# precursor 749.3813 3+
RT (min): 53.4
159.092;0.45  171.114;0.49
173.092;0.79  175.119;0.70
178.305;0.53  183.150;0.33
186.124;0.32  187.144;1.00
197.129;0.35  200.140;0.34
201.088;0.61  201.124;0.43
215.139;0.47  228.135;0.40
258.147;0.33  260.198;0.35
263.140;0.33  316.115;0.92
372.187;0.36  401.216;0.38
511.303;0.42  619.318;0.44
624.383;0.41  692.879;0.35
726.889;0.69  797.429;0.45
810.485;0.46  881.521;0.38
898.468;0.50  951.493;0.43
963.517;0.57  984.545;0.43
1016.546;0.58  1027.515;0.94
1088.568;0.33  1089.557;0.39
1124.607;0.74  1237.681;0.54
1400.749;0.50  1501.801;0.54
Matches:
1. AEDMANLTYLNEASVLHNLK [almost certain, 99%]
PTMs: none
Precursor error: +7.6 ppm
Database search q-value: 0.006
Observed mass: 2245.122 Da
Stretches of unproven order: A1-E2, M4-L7, N11-E12, S14-V15, H17-N18, L19-K20
Peak labels:
mz,ion
260.198,y_2+
511.303,y_4+
624.383,y_5+
810.485,y_7+
881.521,y_8+
1124.607,y_10+
1237.681,y_11+
1400.749,y_12+
1501.801,y_13+
201.088,b_2+
316.115,b_3+
173.092,a_2+
258.147,int. ASV

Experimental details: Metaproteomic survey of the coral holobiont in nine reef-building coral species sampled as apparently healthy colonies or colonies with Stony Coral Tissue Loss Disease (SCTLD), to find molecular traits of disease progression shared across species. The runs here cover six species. Sample conditions: organism: Pseudodiploria strigosa; material: coral nubbin (tissue with skeleton). The digestion used trypsin. Mass spectrometer: Orbitrap Fusion Lumos.